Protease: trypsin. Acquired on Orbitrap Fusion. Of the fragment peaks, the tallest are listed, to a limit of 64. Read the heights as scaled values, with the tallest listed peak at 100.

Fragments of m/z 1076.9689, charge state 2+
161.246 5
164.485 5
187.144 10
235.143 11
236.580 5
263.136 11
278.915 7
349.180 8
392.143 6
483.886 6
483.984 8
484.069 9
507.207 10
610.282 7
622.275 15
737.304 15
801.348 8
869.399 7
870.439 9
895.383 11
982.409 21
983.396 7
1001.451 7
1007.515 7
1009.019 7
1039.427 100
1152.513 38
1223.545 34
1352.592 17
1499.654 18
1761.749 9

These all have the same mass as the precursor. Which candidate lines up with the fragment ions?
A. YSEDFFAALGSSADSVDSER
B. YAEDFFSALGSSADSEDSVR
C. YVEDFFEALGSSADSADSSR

Result: C, YVEDFFEALGSSADSADSSR. Compare the matched b and y ions: 0 for A, 1 for B and 14 for C.

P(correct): 99%
Ion assignments: 235.143 (a2) | 263.136 (b2) | 349.180 (y3) | 392.143 (internal EDF) | 507.207 (b4) | 622.275 (y6) | 737.304 (y7) | 801.348 (b6) | 895.383 (y9) | 982.409 (y10) | 983.396 (b8-H2O) | 1039.427 (y11) | 1152.513 (y12) | 1223.545 (y13) | 1352.592 (y14) | 1499.654 (y15) | 1761.749 (y17)